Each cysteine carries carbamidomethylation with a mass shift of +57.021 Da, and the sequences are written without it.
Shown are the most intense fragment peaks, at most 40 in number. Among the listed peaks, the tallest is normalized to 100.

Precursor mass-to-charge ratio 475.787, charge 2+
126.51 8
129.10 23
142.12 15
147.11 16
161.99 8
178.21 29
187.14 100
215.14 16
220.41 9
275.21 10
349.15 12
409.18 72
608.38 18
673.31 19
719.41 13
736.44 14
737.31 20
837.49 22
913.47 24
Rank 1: LTQGYIKK
Est. probability: 99%
Modified residues: none
Intensity explained: 52%
Cleavages seen: 5 of 7
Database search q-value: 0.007
Measured neutral mass: 949.559 Da
Annotated peaks: y1+ at 147.11 | y2+ at 275.21 | y5+ at 608.38 | y6+ at 736.44 | y7+ at 837.49 | b2+ at 215.14 | y1-H2O+ at 129.10 | y6-NH3+ at 719.41 | a2+ at 187.14

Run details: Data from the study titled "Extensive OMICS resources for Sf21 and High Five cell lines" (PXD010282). The study's record names Spodoptera frugiperda and Trichoplusia ni. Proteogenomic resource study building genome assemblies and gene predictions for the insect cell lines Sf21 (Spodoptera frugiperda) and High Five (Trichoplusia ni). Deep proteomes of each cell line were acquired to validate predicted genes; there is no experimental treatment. Digestion protease: trypsin. Fragments with a clear isotope pattern were recalculated as singly charged ions.